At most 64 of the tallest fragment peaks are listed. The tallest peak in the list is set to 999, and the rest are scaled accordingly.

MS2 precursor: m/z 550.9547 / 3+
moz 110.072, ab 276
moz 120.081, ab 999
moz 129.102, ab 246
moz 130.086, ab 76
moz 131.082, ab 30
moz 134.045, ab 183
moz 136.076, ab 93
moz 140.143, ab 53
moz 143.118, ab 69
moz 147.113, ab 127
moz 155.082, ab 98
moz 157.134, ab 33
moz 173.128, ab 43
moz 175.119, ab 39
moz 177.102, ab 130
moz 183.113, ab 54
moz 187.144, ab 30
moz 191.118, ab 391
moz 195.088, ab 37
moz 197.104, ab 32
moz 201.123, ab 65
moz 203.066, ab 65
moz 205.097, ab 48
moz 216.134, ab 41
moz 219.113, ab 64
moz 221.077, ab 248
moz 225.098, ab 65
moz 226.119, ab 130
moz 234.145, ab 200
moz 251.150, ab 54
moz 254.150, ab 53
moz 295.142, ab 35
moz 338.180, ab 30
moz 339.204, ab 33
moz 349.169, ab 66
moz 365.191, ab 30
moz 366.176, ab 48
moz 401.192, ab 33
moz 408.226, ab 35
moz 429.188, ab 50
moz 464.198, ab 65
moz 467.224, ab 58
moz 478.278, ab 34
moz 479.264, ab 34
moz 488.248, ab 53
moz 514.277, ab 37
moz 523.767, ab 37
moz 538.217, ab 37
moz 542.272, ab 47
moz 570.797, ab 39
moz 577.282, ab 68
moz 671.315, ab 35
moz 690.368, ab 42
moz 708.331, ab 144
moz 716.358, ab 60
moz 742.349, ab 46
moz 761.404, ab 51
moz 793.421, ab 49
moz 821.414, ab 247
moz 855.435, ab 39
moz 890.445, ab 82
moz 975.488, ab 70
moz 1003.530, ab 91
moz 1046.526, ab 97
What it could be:
#1 AVGHLDDLPGALSALSD (fairly high)
Mods: none | Molecular formula: C71H115N19O26 | Mass error: +9.8 ppm | Matched intensity: 30% | Bonds covered: 8 of 16 | Observed mass: 1649.842 Da | Cleavage: one end was not made by the enzyme | Residues the ladder does not order: A1-H4, P9-G10, L12-L15
Fragment annotation: immonium H 110.072, y1 134.045, a2 143.118, y2-H2O 203.066, y2 221.077, int. PGA 226.119, int. LPGA 339.204, b4 365.191, int. HLD 366.176, b5 478.278, b10++ 488.248, b11++ 523.767, b7 708.331, a8 793.421, b8 821.414, b10 975.488, b11 1046.526

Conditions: The material is from Sus scrofa domesticus. The sample: strain: primary endometrial cells; material: extracellular vesicles from cell culture medium; medium: DMEM without fetal bovine serum. Proteins were cut into peptides with trypsin. Note that the instrument was Q Exactive.